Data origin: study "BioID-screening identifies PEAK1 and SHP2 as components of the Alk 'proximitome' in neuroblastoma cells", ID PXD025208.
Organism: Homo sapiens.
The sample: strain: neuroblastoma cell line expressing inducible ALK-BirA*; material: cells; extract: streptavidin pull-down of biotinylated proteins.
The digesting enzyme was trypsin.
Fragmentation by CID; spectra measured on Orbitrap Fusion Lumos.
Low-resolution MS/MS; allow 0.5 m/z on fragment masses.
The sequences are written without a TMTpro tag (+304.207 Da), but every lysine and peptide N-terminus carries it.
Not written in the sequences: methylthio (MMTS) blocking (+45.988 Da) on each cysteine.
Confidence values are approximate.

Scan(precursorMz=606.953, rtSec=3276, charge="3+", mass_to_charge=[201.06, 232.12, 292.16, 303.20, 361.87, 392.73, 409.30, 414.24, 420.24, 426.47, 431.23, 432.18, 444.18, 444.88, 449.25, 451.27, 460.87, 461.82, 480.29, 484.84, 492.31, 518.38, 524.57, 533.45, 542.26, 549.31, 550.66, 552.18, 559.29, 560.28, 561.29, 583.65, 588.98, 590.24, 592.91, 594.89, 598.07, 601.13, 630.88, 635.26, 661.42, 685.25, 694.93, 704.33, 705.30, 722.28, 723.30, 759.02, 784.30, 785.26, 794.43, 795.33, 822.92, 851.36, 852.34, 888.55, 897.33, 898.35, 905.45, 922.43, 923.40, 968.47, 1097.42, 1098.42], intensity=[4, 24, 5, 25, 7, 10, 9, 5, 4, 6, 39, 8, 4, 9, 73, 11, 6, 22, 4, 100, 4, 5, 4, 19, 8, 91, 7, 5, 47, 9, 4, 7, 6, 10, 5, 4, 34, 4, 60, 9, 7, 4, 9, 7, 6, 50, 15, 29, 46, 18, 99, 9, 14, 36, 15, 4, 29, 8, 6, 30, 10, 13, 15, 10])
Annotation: y2 (232.12) | y3 (303.20) | y4 (431.23) | y5 (559.29) | y6 (722.28) | y6^2+ (361.87) | y7 (851.36) | y7^2+ (426.47) | y8 (922.43) | y8^2+ (461.82) | y9^2+ (518.38) | y10^2+ (592.91) | b2 (449.25) | b4 (635.26) | b5 (784.30) | b5^2+ (392.73) | b6 (897.33) | b7 (968.47) | b7^2+ (484.84) | b8 (1097.42) | b8^2+ (549.31) | b9^2+ (630.88) | b10^2+ (694.93) | b11^2+ (759.02) | b12^2+ (794.43) | b13^2+ (822.92) | y4-NH3 (414.24) | y5-NH3 (542.26) | y6-H2O (704.33) | y4 M+1 (432.18) | y5 M+1 (560.28) | y6 M+1 (723.30) | b5 M+1 (785.26) | y7 M+1 (852.34) | b6 M+1 (898.35) | y8 M+1 (923.40) | b8 M+1 (1098.42)
Rank 1: SGDACIAEYQQAGR, 99%
Chemical formula: C68[13C]7H120N20[15N]2O26S2; Monoisotopic mass: 1817.8361 Da; Bonds covered: 11 of 13; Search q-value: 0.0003; Measured neutral mass: 1817.837 Da; Order not shown by the fragments: S1-G2, D3-A4